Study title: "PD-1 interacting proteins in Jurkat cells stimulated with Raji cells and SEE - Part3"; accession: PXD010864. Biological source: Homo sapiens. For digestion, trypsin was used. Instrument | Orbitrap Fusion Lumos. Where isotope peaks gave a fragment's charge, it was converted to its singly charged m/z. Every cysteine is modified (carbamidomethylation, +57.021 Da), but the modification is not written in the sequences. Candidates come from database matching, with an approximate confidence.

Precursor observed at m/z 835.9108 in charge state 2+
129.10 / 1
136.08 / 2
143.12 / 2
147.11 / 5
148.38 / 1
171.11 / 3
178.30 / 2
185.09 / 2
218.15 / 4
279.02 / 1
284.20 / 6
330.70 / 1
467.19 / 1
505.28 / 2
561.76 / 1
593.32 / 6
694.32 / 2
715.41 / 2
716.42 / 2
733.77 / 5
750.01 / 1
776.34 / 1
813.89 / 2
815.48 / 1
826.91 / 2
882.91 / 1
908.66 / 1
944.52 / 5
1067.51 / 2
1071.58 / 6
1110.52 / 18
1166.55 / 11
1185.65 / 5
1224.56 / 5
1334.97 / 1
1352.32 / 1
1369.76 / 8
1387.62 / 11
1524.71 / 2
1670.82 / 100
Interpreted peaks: 147.11 y1, 218.15 y2, 505.28 y4, 1110.52 y10, 1224.56 y11, 1387.62 y12, 694.32 y12²⁺, 171.11 b2, 284.20 b3, 1166.55 b11, 1524.71 b14, 129.10 y1-H2O, 143.12 a2, 826.91 precursor-H2O²⁺, 1670.82 precursor, 136.08 imm Y
Sequence: AVIYNPATQADWTAK with a sodium ion in place of a proton (+21.982 Da) (unlocalised)
P(correct): 90%
Alternative assignments: none in contention
Protein match: Myosin-10 (MYH10, P35580) | Protein's organism: Homo sapiens | Precursor neutral mass: 1669.807 Da